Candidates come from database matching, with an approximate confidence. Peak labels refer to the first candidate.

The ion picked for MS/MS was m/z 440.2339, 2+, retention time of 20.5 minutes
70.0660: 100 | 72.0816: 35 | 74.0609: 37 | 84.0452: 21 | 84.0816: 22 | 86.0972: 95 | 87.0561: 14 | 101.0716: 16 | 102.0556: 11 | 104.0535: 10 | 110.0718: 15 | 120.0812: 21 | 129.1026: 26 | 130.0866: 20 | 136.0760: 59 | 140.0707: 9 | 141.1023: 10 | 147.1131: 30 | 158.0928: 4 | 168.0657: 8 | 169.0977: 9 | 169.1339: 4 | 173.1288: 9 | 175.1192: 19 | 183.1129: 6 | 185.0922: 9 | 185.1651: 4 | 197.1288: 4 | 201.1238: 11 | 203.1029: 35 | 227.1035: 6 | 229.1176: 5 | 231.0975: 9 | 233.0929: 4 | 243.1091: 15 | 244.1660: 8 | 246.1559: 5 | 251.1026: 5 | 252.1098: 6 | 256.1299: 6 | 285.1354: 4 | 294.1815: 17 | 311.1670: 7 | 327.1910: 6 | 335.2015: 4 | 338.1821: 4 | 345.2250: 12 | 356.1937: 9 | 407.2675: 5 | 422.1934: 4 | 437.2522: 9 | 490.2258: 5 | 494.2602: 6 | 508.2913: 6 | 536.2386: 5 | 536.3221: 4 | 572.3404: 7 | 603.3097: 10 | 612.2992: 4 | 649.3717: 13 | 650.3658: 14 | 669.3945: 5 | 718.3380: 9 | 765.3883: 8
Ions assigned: imm. L/I 86.0972, a1 74.0609, a2 203.1029, y1 147.1131, y1-18 129.1026, imm. K-17 84.0816, imm. F 120.0812, imm. E-18 84.0452, y1-17 130.0866, y2 294.1815, imm. Q 101.0716, imm. N 87.0561, y5 649.3717, imm. E 102.0556, b2 231.0975, internal NQL 356.1937, y3 407.2675
Peptide: TENQLFK 45%; alternatively something else 55%
Observed mass: 878.453 Da

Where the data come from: Digested with trypsin. Which fragmentation method? HCD.